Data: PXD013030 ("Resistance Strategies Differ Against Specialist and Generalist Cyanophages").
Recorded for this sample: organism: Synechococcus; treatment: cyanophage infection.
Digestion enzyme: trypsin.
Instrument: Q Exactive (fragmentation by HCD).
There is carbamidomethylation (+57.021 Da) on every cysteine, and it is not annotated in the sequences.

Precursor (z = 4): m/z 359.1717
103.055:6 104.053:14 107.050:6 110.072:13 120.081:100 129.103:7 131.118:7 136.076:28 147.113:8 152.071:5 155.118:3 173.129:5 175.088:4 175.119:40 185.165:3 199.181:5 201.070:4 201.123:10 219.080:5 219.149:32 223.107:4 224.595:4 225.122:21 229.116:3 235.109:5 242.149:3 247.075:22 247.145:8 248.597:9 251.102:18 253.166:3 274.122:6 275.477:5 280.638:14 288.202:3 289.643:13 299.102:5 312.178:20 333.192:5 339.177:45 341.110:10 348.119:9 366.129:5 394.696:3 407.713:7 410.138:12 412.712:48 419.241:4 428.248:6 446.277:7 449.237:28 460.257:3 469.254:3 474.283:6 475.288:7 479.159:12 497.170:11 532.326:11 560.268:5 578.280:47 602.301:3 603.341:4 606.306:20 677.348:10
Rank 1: MDYSLFVEHHR (99%)
Matched intensity: 76%; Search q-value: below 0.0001
Peaks accounted for: 120.081 imm(F) | 412.712 y6 2+ | 578.280 y4 | 339.177 y5 2+ | 175.119 y1 | 219.149 int. FV-CO | 136.076 imm(Y) | 449.237 y3 | 247.075 b2 | 225.122 y3 2+ | 312.178 y2 | 251.102 int. YS | 104.053 imm(M) | 280.638 y4-H2O 2+ | 110.072 imm(H) | 289.643 y4 2+ | 479.159 b4-H2O | 410.138 b3 | 497.170 b4 | 677.348 y5 | 201.123 int. SL | 348.119 int. DYS-H2O | 247.145 int. FV | 275.477 y6 3+ | 366.129 int. DYS | 560.268 y4-H2O | 173.129 int. SL-CO | 219.080 a2 | 223.107 int. YS-CO | 229.116 int. VE | 469.254 y7 2+